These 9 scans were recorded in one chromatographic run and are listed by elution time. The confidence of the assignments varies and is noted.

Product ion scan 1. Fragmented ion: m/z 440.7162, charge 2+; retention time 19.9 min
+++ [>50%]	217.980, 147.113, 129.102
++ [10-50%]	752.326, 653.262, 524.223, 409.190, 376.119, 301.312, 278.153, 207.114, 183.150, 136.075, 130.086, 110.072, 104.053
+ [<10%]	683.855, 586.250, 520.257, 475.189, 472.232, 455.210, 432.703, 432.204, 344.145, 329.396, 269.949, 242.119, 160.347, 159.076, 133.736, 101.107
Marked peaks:
- 147.113: y1 +K
- 278.153: y2 +M
- 409.190: y3 +M
- 524.223: y4 +D
- 653.262: y5 +E
- 752.326: y6 +V
- 472.232: b4
- 129.102: y1-H2O
- 130.086: y1-NH3
- 455.210: b4-NH3
- 586.250: b5-NH3
- 101.107: a1
- 432.204: p-NH3 2+
- 344.145: int(VED)
- 376.119: int(EDM)
- 104.053: imm. M
- 432.703: p-NH3 2+ isotope
Potential peptides:
- KVEDMMK, probability 95%

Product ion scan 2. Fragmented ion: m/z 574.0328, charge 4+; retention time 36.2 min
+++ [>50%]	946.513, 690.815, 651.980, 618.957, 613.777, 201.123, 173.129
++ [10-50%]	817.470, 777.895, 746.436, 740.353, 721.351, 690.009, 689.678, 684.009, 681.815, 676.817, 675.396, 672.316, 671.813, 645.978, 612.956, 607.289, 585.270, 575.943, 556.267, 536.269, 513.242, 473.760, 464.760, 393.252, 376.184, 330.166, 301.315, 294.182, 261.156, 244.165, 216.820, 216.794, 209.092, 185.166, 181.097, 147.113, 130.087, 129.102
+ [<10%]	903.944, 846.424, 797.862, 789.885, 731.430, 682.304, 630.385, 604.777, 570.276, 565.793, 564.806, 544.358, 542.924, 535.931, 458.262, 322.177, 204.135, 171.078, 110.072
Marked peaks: no ion series assigned
Potential peptides: unassigned
Several fragments fit a peptide of similar m/z: TVEAAMQRLK, 2+, precursor 573.82. Ions: y1 147.113, b2 201.123, b3 330.166, y4 544.358, y5 675.396, y6 746.436, y7 817.470, y8 946.513

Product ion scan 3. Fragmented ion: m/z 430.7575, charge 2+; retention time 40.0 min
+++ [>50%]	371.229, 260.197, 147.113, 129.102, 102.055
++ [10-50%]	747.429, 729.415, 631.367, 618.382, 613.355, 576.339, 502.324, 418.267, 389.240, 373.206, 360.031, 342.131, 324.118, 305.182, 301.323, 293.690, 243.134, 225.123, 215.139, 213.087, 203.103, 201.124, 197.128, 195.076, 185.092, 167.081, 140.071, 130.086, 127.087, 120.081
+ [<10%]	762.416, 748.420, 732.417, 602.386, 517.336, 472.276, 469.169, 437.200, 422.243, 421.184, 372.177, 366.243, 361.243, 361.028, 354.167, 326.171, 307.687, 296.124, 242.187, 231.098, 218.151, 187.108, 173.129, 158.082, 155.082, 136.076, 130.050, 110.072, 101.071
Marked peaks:
- 147.113: y1 +K
- 218.151: y2 +A
- 305.182: y3 +S
- 418.267: y4 +I
- 517.336: y5 +V
- 618.382: y6 +T
- 747.429: y7 +E
- 243.134: b2 +IE
- 129.102: y1-H2O
- 130.086: y1-NH3
- 201.124: y2-NH3
- 729.415: y7-H2O
- 225.123: b2-H2O
- 326.171: b3-H2O
- 215.139: a2
- 422.243: p-NH3 2+
- 371.229: int(VISA)
- 102.055: imm. E
Potential peptides:
- IETVISAK, probability 99%

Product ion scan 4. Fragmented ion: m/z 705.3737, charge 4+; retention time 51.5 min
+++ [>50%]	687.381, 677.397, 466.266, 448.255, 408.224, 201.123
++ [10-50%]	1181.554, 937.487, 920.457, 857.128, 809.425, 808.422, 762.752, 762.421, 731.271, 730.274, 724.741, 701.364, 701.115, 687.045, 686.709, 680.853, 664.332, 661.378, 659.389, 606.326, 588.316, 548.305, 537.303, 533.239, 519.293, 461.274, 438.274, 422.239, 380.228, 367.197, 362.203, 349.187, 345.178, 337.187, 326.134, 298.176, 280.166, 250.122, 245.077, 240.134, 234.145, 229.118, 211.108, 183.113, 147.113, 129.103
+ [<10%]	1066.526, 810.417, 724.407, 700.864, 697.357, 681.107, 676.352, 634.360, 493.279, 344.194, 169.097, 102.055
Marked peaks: no ion series assigned
Potential peptides: no confident match

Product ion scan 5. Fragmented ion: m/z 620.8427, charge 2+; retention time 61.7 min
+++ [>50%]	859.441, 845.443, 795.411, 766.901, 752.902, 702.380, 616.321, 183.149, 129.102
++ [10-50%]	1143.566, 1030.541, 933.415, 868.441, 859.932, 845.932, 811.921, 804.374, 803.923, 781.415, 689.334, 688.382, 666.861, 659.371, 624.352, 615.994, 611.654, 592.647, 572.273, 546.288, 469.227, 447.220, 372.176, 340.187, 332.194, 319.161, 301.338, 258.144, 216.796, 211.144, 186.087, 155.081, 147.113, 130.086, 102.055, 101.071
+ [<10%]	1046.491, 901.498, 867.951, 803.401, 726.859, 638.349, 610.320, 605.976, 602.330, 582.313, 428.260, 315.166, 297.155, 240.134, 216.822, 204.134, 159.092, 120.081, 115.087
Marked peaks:
- 147.113: y1 +K
- 659.371: y6
- 901.498: y8 +EL
- 1030.541: y9 +E
- 211.144: b2 +LP
- 340.187: b3 +E
- 469.227: b4 +E
- 582.313: b5 +L
- 129.102: y1-H2O
- 130.086: y1-NH3
- 183.149: a2
- 101.071: imm. Q
- 102.055: imm. E
Potential peptides:
- LPEELQSLSPK, probability 15%
- LEPELQSLSPK, probability 15%
The peaks leave doubt about the order of one residue pair.

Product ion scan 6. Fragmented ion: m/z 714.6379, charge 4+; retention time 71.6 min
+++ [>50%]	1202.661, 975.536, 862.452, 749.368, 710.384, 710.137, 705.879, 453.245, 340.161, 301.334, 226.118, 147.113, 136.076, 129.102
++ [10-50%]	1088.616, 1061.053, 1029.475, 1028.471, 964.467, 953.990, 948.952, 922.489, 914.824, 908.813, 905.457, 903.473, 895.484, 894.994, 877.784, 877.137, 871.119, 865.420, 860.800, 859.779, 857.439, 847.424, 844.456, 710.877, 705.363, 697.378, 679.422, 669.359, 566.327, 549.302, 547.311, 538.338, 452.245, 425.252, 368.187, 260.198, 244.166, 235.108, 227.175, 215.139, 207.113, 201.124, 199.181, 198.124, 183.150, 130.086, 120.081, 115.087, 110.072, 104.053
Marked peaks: no ion series assigned
Potential peptides: unknown

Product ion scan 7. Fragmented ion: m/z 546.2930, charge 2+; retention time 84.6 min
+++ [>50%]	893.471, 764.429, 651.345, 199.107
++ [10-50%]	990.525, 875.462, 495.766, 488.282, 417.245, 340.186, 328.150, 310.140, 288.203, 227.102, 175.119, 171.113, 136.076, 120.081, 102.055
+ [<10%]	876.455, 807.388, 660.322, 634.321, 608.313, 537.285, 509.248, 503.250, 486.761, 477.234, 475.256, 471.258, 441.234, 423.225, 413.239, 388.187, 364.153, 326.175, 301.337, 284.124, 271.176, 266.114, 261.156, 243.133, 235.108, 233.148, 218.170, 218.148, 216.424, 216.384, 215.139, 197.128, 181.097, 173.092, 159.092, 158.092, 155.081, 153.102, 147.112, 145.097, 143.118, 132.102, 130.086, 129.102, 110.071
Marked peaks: no ion series assigned
Potential peptides: unassigned

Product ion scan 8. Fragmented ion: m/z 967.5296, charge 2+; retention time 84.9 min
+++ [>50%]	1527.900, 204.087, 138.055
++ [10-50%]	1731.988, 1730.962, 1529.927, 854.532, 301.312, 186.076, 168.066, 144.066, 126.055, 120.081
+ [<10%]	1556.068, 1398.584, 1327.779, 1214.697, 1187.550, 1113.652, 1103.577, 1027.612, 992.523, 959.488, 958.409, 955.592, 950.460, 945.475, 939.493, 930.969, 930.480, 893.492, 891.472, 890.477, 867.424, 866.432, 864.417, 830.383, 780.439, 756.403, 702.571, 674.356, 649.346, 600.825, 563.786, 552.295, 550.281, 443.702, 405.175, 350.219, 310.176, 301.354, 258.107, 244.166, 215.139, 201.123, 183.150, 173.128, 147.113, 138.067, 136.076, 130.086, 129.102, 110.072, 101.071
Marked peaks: no ion series assigned
Potential peptides: no reliable match

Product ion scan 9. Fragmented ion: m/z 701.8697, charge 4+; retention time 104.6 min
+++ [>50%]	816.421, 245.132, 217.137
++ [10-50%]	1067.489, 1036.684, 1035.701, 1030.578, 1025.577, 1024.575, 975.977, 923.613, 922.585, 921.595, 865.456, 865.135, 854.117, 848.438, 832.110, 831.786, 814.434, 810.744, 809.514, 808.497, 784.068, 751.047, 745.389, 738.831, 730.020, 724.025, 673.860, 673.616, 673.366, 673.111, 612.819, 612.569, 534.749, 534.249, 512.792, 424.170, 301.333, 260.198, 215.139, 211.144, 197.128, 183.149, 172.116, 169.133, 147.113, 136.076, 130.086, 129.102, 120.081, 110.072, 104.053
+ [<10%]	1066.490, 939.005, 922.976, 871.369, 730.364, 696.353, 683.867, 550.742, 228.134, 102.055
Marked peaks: no ion series assigned
Potential peptides: no reliable match

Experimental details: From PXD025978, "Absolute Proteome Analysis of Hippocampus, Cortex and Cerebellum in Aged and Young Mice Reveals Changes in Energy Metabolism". This sample is of Mus musculus origin. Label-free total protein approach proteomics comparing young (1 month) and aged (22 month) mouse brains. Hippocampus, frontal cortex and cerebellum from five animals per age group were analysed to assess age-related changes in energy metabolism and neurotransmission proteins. Sample conditions: strain: C57BL/10J; extract: SDS lysate, MED FASP LysC and trypsin digest. Cleaved with trypsin. The instrument in this experiment was Q Exactive HF; ions were fragmented by HCD.